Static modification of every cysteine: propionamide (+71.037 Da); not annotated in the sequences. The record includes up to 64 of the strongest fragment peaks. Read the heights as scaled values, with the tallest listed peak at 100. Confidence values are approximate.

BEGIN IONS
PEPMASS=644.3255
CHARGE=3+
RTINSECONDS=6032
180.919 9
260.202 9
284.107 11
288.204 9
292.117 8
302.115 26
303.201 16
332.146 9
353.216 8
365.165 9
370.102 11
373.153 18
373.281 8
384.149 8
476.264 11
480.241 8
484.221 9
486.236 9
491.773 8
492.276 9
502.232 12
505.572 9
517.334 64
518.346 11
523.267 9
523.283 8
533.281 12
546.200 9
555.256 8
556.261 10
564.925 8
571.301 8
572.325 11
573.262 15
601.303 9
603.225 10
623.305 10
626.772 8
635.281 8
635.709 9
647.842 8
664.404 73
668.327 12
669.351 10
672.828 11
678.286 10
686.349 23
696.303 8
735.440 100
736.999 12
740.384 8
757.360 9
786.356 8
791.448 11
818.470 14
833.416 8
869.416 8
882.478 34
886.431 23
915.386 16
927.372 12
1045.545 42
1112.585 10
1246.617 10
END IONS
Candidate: TVDWALAEYM[Oxidation]AFGSLLK
Match probability: 0.99
Mods: oxidation on M10; Chemical formula: C90H135N19O26S; Precursor error: +0.0 ppm; Matched intensity: 51%; Bonds covered: 9 of 16; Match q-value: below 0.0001; Neutral mass: 1929.955 Da
Annotation: 302.115 -> internal-DW, 373.153 -> internal-DWA, 373.281 -> y3, 484.221 -> b4-H2O, 486.236 -> internal-DWAL, 502.232 -> b4, 517.334 -> y5, 523.267 -> y9 2+, 555.256 -> b5-H2O, 573.262 -> b5, 623.305 -> y11 2+, 664.404 -> y6, 686.349 -> b6, 735.440 -> y7, 882.478 -> y8, 886.431 -> b8, 1045.545 -> y9

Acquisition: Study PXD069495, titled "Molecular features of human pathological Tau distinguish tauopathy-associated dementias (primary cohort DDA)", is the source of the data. This sample is of Homo sapiens origin. Conditions of this sample: material: cerebral cortex; clinical group: chronic traumatic encephalopathy; extract: sarkosyl-insoluble fraction. The peptides result from digestion with trypsin. These spectra were measured on timsTOF Pro.